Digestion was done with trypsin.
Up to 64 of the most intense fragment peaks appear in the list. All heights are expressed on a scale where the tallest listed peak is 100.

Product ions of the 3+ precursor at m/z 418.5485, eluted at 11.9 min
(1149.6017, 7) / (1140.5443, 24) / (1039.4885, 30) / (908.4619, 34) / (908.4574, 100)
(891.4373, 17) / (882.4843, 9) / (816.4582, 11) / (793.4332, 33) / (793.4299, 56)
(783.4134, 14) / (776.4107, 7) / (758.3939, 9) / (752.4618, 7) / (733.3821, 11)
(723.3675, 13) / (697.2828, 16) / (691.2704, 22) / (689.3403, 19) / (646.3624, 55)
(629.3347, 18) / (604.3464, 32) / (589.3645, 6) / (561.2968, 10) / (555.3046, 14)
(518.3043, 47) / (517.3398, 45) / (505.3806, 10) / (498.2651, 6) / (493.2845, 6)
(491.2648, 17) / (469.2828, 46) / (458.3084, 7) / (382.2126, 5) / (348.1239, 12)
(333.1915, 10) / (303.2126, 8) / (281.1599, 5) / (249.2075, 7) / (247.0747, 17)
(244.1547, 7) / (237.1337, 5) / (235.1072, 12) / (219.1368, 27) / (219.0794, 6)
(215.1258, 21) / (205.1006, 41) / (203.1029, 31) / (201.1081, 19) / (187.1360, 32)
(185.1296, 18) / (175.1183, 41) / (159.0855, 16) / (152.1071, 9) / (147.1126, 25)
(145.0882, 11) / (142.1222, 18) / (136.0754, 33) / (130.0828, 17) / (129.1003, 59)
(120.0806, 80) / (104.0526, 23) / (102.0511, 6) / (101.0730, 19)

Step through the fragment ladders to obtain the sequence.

For precursor m/z 418.5485 and charge 3+: neutral mass 1252.624 Da.

y ladder (C-terminus first), start = water + proton (19.018):
y1 175.1183: +156.1005 = R
y2 303.2126: +128.0943 = K
y4 518.3043: +215.0917 = perhaps N + T, or Q + S (order unknown)
y5 646.3624: +128.0581 = Q
y6 793.4299: +147.0675 = F
y7 908.4574: +115.0275 = D
y8 1039.4885: +131.0311 = M
y9 1140.5443: +101.0558 = T
How far from the last y ion to MH+? 113.09 = L/I

Putting the steps together: LTMDFQ[215.0917 Da]KR. This is not a full sequence. Read L as L or I.

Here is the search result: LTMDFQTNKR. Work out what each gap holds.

215.0917 = TN (calculated 215.091)
Peptide mass: 1252.623 Da (calculated).

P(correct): 99%
Ion assignments:
y7: 908.46
F immonium: 120.08
y6: 793.43
y5: 646.36
y4: 518.30
y1: 175.12
y8: 1039.49
y9: 1140.54
M immonium: 104.05
y5-NH3: 629.33
y7-NH3: 891.44
int TMD: 348.12
y2: 303.21
y6-NH3: 776.41